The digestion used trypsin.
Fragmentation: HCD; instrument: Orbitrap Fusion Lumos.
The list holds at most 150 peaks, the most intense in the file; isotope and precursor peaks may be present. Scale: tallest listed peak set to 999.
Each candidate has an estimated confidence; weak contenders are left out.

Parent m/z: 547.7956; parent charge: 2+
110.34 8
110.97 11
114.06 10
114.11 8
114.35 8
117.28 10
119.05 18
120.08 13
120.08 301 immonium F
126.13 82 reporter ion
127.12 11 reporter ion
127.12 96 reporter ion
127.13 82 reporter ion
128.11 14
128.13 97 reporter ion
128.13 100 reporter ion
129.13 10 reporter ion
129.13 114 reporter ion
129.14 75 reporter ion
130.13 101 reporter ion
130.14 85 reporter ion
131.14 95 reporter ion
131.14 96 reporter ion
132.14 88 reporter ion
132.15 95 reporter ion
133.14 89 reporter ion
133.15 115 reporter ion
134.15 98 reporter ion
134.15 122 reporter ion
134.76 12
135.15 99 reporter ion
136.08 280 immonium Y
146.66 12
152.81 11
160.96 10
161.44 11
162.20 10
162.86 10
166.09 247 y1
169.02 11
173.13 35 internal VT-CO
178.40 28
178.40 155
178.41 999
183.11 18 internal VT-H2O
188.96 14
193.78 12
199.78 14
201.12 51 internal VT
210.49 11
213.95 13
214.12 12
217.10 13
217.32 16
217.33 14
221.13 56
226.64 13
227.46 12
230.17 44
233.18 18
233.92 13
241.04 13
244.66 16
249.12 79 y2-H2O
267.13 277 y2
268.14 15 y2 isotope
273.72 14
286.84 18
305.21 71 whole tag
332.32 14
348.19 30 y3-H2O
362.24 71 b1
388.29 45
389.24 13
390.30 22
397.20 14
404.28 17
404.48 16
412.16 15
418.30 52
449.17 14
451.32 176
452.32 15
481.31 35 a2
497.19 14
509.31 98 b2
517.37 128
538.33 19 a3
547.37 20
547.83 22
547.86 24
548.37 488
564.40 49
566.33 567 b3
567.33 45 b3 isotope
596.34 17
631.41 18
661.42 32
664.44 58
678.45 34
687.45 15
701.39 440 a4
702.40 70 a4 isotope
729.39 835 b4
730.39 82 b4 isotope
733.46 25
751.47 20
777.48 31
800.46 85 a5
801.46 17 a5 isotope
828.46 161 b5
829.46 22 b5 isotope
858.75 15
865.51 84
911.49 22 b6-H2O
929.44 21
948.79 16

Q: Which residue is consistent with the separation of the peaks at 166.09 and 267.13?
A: Difference 101.04, in line with threonine (T) (residue mass 101.05).

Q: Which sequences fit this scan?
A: (tmtpro)-GFGYVTF, probability 0.98

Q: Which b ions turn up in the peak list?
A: b1, b2, b3, b4 and b5.

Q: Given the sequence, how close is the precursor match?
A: The calculated value is m/z 547.7957, and the resulting error is -0.2 ppm.

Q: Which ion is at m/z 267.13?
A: The signal at m/z 267.13 corresponds to y2, namely the last 2 residues (TF), charge 1+.

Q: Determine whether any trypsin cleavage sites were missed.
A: No.